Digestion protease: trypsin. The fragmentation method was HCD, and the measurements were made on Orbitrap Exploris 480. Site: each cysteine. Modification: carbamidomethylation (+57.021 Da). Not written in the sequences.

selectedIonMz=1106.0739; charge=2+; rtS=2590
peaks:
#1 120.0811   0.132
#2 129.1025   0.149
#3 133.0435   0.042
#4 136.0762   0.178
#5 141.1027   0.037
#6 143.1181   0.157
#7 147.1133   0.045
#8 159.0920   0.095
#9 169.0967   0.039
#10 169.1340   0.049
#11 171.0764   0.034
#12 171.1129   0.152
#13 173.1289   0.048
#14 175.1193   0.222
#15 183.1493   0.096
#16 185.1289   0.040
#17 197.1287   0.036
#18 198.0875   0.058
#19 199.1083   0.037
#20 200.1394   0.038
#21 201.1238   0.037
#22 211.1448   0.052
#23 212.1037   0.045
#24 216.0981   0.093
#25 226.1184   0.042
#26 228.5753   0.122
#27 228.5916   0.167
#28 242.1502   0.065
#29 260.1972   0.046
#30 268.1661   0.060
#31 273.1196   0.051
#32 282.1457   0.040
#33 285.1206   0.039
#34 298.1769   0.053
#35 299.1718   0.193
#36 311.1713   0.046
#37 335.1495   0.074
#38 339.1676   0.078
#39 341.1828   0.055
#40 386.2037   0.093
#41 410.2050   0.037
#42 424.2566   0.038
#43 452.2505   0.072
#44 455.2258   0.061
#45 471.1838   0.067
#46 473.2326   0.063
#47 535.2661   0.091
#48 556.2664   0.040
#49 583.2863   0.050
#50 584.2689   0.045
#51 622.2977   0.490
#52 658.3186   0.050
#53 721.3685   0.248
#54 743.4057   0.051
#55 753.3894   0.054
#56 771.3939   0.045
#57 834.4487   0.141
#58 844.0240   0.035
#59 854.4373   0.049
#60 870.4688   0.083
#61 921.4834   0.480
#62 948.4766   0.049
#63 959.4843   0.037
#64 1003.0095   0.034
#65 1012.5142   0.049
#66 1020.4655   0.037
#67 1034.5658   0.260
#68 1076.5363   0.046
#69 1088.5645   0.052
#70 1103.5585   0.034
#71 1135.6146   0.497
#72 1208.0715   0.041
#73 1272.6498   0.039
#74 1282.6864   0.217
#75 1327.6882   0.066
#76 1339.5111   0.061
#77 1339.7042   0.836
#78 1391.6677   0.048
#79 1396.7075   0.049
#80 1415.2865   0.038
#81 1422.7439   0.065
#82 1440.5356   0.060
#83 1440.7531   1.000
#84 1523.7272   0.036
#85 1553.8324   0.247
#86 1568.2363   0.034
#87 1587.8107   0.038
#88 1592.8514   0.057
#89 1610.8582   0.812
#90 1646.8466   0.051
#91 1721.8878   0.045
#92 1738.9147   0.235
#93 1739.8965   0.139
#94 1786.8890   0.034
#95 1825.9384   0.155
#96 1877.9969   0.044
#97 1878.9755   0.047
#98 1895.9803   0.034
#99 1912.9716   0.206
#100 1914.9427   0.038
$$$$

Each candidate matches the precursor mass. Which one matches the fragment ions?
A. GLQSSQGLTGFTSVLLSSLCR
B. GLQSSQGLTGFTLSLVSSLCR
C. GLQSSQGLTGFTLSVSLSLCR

Answer: B, GLQSSQGLTGFTLSLVSSLCR.

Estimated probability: 0.99
Ion assignments: imm. F = 120.0811, imm. C(cam) = 133.0435, a2 = 143.1181, b2 = 171.1129, internal-LS-CO = 173.1289, y1 = 175.1193, internal-QS-H2O = 198.0875, internal-LS = 201.1238, internal-QS = 216.0981, internal-LQ = 242.1502, internal-SQG = 273.1196, b3-NH3 = 282.1457, b3 = 299.1718, y2 = 335.1495, b4 = 386.2037, b5-H2O = 455.2258, b5 = 473.2326, y4 = 535.2661, b6-H2O = 583.2863, b6-NH3 = 584.2689, y5 = 622.2977, b7 = 658.3186, y6 = 721.3685, a8 = 743.4057, b8-H2O = 753.3894, b8 = 771.3939, y7 = 834.4487, b9-H2O = 854.4373, y8 = 921.4834, y18-NH3++ = 948.4766, y19-NH3++ = 1012.5142, y9 = 1034.5658, b11 = 1076.5363, y10 = 1135.6146, b13-H2O = 1272.6498, y11 = 1282.6864, y12 = 1339.7042, y13-H2O = 1422.7439, y13 = 1440.7531, y14 = 1553.8324, y15-H2O = 1592.8514, y15 = 1610.8582, y16-NH3 = 1721.8878, y16 = 1738.9147, y17 = 1825.9384, y18 = 1912.9716